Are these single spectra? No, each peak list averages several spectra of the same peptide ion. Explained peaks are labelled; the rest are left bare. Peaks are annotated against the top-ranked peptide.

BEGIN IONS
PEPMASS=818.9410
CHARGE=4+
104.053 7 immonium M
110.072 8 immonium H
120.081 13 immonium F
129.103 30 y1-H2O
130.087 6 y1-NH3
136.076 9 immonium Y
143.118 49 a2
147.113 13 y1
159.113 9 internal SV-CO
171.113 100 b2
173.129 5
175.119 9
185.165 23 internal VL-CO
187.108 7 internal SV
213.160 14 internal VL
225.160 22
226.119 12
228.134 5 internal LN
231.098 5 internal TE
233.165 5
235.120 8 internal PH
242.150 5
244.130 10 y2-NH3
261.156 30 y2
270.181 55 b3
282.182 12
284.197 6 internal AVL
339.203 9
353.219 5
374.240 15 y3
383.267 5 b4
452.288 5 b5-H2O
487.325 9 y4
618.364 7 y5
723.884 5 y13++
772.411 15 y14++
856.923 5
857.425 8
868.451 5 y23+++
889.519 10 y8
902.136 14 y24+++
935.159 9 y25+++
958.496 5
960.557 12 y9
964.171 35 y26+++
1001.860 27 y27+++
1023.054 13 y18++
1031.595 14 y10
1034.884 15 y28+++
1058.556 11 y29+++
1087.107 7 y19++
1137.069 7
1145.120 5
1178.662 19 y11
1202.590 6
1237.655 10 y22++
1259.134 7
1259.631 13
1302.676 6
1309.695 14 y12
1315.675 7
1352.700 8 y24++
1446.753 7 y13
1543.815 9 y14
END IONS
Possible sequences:
#1 VAVLSVTEGEDKPLKYPHMFAAASLMLLNK (prob. 99%)
Formula: C149H242N36O42S2
Bonds covered: 22 of 29

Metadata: This one is from Escherichia coli. The method of fragmentation was HCD.